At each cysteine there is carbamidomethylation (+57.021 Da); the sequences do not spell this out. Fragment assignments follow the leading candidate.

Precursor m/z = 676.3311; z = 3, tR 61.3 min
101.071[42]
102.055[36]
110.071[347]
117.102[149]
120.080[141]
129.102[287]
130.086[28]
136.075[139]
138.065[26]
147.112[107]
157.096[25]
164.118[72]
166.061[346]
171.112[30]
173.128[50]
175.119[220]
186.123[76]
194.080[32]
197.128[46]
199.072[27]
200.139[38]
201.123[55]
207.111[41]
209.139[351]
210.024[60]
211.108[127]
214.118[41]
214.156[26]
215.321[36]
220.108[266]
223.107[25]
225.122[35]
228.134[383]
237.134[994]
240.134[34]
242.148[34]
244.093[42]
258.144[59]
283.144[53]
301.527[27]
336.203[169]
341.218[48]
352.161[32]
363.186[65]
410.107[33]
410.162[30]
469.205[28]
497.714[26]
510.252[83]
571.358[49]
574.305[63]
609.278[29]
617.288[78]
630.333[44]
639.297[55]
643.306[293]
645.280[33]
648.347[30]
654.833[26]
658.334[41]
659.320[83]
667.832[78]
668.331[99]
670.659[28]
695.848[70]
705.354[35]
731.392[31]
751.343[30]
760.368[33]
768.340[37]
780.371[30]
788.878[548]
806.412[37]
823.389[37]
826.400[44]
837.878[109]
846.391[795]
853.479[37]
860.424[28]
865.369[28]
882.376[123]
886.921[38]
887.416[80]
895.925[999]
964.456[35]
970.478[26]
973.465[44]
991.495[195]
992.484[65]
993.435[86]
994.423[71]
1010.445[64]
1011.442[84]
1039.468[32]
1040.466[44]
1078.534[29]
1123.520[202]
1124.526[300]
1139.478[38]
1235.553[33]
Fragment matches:
m/z 175.119: y1
m/z 571.358: y5
m/z 731.392: y6
m/z 991.495: y8
m/z 574.305: y9^2+
m/z 695.848: y11^2+
m/z 760.368: y12^2+
m/z 788.878: y13^2+
m/z 846.391: y14^2+
m/z 895.925: y15^2+
m/z 964.456: y16^2+
m/z 643.306: y16^3+
m/z 237.134: b2
m/z 336.203: b3
m/z 751.343: b7
m/z 780.371: y13-17^2+
m/z 837.878: y14-17^2+
m/z 886.921: y15-18^2+
m/z 887.416: y15-17^2+
m/z 768.340: b13-18^2+
m/z 209.139: a2
m/z 670.659: precursor-17^3+
m/z 173.128: int. SI-28
m/z 197.128: int. PV
m/z 201.123: int. SI
m/z 244.093: int. EN
m/z 352.161: int. HVN[+0.9840]
m/z 102.055: imm E
m/z 110.071: imm H
m/z 136.075: imm Y
Candidates:
1. VHVN[+0.9840]GENERPYCPVSIR, 0.99
Mods: deamidation on N4; Formula: C86H135N27O28S; Monoisotopic mass: 2025.9691 Da; Error: +1.2 ppm; Share of listed intensity explained: 54%; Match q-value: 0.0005; Neutral mass: 2025.971 Da; Order not shown by the fragments: P10-Y11, P13-I16

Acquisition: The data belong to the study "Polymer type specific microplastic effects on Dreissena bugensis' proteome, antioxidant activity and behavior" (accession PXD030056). The origin of the sample is Dreissena rostriformis bugensis. Sample details: material: digestive gland. Proteins were subjected to digestion with trypsin. Source instrument: Q Exactive HF-X.